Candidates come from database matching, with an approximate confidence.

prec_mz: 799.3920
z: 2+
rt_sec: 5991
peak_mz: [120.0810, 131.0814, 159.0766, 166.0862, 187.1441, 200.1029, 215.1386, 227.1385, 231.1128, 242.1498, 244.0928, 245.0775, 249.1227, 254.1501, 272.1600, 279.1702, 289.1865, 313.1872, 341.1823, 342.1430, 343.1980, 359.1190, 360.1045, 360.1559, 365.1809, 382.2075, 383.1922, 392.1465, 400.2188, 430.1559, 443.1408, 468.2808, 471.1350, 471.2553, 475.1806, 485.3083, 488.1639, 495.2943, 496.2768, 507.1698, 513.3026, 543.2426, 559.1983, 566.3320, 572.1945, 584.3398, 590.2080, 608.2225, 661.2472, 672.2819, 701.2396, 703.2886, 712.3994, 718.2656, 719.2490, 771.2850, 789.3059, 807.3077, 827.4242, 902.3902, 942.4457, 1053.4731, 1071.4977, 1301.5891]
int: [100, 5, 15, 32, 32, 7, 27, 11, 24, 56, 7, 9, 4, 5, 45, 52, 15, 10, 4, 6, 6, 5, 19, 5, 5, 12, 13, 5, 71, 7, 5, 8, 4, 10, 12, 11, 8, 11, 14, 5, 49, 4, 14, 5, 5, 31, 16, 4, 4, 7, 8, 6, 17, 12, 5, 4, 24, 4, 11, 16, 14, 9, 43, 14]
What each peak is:
mz,ion
120.0810,Imm-F
131.0814,a2
159.0766,b2
166.0862,y1
187.1441,internal TL-CO
200.1029,internal AQ
215.1386,internal TL
231.1128,internal FT-H2O
242.1498,internal LQ
244.0928,internal QD
245.0775,internal DE
249.1227,internal FT
254.1501,b3-H2O
272.1600,b3
279.1702,y2
313.1872,internal ALQ
359.1190,internal QDD
360.1045,internal DDE
382.2075,b4-H2O
383.1922,b4-NH3
392.1465,internal DEF
400.2188,b4
430.1559,internal AQDD
485.3083,a5
488.1639,internal QDDE
495.2943,b5-H2O
496.2768,b5-NH3
507.1698,internal DDEF
513.3026,b5
566.3320,b6-H2O
584.3398,b6
712.3994,b7
827.4242,b8
942.4457,b9
1071.4977,b10
1301.5891,b12-H2O
Candidates:
* SALQIAQDDEFTLF (0.99)
PTMs: none
Formula: C72H108N16O25
Monoisotopic mass: 1596.7672 Da
Precursor error: +1.4 ppm
Share of listed intensity explained: 77%
Bond coverage: 11 of 13
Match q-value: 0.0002
Species: Sordaria macrospora
Measured neutral mass: 1596.769 Da

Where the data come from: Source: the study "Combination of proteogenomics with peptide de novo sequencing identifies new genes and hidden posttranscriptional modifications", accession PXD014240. In terms of species, the sample is from Sordaria macrospora. Experimental condition: strain: R19027 (wild type); genotype: wild type; genome: PRJNA391581; material: mycelium; time: 7 days; medium: BMM liquid medium; method: trypsin digestion, pH 8. Proteins were cut into peptides with trypsin.